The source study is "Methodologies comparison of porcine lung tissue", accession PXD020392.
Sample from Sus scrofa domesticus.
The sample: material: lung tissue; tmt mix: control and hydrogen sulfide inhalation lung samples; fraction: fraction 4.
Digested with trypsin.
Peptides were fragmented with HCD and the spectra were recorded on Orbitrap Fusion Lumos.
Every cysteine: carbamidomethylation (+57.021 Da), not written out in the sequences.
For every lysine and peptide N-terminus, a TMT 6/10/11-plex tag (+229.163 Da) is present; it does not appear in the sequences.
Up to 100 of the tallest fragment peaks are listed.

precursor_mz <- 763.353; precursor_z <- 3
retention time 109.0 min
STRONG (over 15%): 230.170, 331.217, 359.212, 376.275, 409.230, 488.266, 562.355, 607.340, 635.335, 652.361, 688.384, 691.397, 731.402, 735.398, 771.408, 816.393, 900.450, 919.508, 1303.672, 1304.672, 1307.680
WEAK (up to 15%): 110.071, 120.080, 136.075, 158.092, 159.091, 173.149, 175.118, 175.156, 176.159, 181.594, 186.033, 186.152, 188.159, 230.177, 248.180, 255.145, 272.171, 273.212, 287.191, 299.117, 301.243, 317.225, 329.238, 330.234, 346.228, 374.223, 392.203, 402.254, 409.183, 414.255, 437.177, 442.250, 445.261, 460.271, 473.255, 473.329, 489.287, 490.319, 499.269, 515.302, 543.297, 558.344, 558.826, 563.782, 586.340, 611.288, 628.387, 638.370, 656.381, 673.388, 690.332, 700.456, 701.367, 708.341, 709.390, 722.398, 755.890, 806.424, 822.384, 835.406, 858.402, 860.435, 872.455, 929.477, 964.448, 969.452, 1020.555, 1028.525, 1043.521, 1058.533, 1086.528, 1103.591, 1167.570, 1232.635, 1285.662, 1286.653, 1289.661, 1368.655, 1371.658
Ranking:
#1 ENIDDLNM(ox)EFNPSDHPR | confident, 99%
Calculated mass: 2287.0378 Da
Intensity explained: 30%
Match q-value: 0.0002
From protein: Cyclin Y (CCNY, A0A8D1U6D8)
Location: 48-64
Stretches of unproven order: M8-E9, S13-D14
Labelled peaks: 110.071 is immonium H, 120.080 is immonium F, 158.092 is y1-NH3+, 175.118 is y1+, 230.170 is tag ion, 255.145 is y2-NH3+, 272.171 is y2+, 331.217 is a1+, 359.212 is b1+, 392.203 is y3-NH3+, 409.230 is y3+, 437.177 is int. PSDH, 445.261 is a2+, 473.255 is b2+, 558.344 is a3+, 586.340 is b3+, 611.288 is y5+, 690.332 is y6-H2O+, 701.367 is b4+, 708.341 is y6+, 816.393 is b5+, 822.384 is y7+, 929.477 is b6+, 969.452 is y8+, 1043.521 is b7+